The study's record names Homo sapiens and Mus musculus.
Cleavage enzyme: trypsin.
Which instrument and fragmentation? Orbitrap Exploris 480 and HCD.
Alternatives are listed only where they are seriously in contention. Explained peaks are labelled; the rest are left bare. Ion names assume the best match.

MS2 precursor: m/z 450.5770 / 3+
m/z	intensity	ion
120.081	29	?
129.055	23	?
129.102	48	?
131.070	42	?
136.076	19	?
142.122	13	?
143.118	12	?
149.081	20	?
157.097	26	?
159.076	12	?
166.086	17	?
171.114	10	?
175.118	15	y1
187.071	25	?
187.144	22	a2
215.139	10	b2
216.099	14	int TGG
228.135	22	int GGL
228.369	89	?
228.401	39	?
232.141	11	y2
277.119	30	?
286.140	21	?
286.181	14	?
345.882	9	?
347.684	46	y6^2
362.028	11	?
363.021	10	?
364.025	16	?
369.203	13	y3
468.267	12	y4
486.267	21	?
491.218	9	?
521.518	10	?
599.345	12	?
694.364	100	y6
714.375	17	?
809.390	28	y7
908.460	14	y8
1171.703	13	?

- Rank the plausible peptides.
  {"LTGGLVDPEVHGR": "99%"}

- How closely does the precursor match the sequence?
  The deviation from the calculated m/z of 450.5772 is -0.5 ppm.

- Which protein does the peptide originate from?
  Desmoplakin (DSP, P15924, Homo sapiens), residues 2732 to 2744 (other genes whose proteins hold it: 1).

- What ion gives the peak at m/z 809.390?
  Ion y7 is the peak at m/z 809.390: the last 7 residues (DPEVHGR), charge 1+.

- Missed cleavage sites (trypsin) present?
  None present.